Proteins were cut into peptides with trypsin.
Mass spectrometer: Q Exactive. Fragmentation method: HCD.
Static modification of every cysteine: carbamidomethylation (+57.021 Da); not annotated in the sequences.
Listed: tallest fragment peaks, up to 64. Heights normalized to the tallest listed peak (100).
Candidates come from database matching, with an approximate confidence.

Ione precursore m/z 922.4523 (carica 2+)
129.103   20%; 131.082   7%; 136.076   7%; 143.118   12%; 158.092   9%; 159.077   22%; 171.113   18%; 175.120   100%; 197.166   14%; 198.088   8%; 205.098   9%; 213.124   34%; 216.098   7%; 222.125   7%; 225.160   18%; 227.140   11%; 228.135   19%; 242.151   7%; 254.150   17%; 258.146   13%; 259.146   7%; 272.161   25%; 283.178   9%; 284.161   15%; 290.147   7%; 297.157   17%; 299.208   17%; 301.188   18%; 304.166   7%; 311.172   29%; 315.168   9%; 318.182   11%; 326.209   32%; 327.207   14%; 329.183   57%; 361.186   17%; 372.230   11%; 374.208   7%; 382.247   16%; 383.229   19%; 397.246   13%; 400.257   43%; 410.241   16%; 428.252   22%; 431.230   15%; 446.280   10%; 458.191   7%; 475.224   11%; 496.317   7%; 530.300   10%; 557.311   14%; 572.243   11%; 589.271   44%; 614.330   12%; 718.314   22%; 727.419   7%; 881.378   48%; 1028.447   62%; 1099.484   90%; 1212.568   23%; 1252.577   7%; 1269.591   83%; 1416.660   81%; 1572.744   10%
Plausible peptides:
1. TGLGVFGLAFYENNADR - 0.99
Precursor mass error: -0.0 ppm
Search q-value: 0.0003
Labelled peaks:
129.103   20% = none; 131.082   7% = a2+; 136.076   7% = immonium Y; 143.118   12% = int(GL-CO); 158.092   9% = y1-NH3+; 159.077   22% = b2+; 171.113   18% = int(GL); 175.120   100% = y1+; 197.166   14% = none; 198.088   8% = none; 205.098   9% = int(FG); 213.124   34% = none; 216.098   7% = none; 222.125   7% = none; 225.160   18% = none; 227.140   11% = none; 228.135   19% = int(GLG); 242.151   7% = int(GLA); 254.150   17% = b3-H2O+; 258.146   13% = none; 259.146   7% = none; 272.161   25% = b3+; 283.178   9% = none; 284.161   15% = none; 290.147   7% = y2+; 297.157   17% = none; 299.208   17% = none; 301.188   18% = a4+; 304.166   7% = int(GVF); 311.172   29% = b4-H2O+; 315.168   9% = none; 318.182   11% = int(FGL); 326.209   32% = none; 327.207   14% = int(GLGV); 329.183   57% = b4+; 361.186   17% = y3+; 372.230   11% = none; 374.208   7% = none; 382.247   16% = none; 383.229   19% = none; 397.246   13% = none; 400.257   43% = a5+; 410.241   16% = b5-H2O+; 428.252   22% = b5+; 431.230   15% = none; 446.280   10% = none; 458.191   7% = none; 475.224   11% = y4+; 496.317   7% = none; 530.300   10% = none; 557.311   14% = b6-H2O+; 572.243   11% = y5-NH3+; 589.271   44% = y5+; 614.330   12% = b7-H2O+; 718.314   22% = y6+; 727.419   7% = b8-H2O+; 881.378   48% = y7+; 1028.447   62% = y8+; 1099.484   90% = y9+; 1212.568   23% = y10+; 1252.577   7% = none; 1269.591   83% = y11+; 1416.660   81% = y12+; 1572.744   10% = y14+